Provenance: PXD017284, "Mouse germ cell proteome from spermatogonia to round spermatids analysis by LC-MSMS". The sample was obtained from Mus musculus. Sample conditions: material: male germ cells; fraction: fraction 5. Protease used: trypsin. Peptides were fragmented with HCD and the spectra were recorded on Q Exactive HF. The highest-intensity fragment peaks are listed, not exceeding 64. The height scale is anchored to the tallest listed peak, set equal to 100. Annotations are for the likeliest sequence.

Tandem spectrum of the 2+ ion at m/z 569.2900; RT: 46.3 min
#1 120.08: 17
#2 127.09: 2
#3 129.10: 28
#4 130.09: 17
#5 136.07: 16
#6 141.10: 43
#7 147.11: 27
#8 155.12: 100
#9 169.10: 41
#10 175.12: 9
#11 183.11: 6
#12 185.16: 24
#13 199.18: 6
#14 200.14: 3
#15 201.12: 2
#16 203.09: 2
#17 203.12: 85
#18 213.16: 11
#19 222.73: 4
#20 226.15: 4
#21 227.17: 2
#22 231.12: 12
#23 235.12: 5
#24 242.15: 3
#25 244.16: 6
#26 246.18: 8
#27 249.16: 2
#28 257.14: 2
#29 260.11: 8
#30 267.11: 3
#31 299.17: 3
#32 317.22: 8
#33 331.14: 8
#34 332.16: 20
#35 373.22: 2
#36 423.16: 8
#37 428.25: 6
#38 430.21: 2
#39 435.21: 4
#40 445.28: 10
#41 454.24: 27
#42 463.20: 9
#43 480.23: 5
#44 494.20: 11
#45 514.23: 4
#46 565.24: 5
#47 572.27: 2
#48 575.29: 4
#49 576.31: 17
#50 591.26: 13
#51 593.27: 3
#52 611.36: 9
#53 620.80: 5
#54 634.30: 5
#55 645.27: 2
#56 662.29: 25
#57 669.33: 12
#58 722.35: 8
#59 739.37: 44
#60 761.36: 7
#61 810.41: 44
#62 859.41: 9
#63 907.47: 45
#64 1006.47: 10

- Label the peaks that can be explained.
  - y1, 147.11
- y2, 246.18
- y3, 317.22
- y4, 445.28
- y5, 576.31
- y6, 739.37
- y7, 810.41
- y8, 907.47
- y8++, 454.24
- b2, 231.12
- y1-H2O, 129.10
- y1-NH3, 130.09
- y4-NH3, 428.25
- y6-NH3, 722.35
- a2, 203.12
- int PA-CO, 141.10
- int PA, 169.10
- int MQ, 260.11
- int QAV, 299.17
- int MQA, 331.14
- int PAY, 332.16
- int YMQ, 423.16
- int MQAV, 430.21
- int MPAY, 463.20
- int AYMQ, 494.20
- int PAYMQ, 591.26
- int PAYMQA, 662.29
- Imm-Y, 136.07

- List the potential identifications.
  VMPAYMQAVK
P(correct): 0.99